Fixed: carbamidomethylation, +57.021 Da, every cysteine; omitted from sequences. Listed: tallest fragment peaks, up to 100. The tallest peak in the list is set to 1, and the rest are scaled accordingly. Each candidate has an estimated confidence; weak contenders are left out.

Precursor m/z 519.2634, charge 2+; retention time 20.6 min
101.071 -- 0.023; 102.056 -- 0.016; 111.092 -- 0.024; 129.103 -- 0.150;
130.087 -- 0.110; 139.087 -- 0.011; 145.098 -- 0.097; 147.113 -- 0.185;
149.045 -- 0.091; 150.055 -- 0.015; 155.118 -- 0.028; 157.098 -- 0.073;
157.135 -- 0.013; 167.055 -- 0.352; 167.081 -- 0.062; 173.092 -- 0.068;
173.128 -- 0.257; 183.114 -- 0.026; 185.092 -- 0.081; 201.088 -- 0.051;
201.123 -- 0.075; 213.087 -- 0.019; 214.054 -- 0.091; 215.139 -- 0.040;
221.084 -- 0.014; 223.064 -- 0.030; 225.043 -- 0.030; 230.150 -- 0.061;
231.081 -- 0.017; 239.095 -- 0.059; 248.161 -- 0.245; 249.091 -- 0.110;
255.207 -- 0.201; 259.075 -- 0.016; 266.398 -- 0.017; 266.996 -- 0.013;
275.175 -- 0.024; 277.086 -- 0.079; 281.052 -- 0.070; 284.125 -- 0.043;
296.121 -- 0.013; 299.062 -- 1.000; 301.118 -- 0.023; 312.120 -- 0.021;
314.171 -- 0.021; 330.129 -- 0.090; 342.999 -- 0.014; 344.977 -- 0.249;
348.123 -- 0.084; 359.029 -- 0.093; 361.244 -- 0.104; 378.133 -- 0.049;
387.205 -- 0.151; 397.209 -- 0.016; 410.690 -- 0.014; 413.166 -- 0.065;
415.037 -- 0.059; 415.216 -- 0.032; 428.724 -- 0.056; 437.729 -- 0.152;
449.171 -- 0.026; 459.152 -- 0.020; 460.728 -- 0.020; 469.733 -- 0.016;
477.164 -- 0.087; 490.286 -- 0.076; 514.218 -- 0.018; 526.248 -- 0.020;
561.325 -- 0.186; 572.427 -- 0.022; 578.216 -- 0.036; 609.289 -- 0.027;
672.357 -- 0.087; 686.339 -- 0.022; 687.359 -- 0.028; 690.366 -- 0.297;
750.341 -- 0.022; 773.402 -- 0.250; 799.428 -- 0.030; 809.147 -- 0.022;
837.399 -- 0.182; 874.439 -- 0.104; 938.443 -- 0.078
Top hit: VTM(ox)EAEITK
Estimated confidence: 99%
Modified residues: oxidation on M3
Precursor error: +1.1 ppm
Backbone bonds with an ion: 8 of 8
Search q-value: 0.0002
Protein: NADH oxidase (TPE_0842, S5ZYX1)
Location: 86-94
Neutral mass: 1036.512 Da
Order taken from the database: none
Identified fragments:
y6 690.366
a2 173.128
y7-CH4SO 773.402
y2 248.161
y5 561.325
y1 147.113
y7 837.399
y8-CH4SO++ 437.729
y1-H2O 129.103
y1-NH3 130.087
y3 361.244
internal-EAE 330.129
y6-H2O 672.357
internal-M(ox)EAE 477.164
internal-M(ox)EA 348.123
y8 938.443
y4 490.286
b2 201.123
y2-H2O 230.150
internal-TM(ox)E 378.133
internal-AEIT 415.216
b2-H2O 183.114
internal-TM(ox)EA 449.171
internal-AEI 314.171
internal-EAE-H2O 312.120
y8-H2O++ 460.728
E immonium 102.056
y8++ 469.733
y7-NH3++ 410.690

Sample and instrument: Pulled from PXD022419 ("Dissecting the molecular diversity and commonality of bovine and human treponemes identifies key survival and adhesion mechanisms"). The protease here was trypsin. For these measurements the instrument was Q Exactive.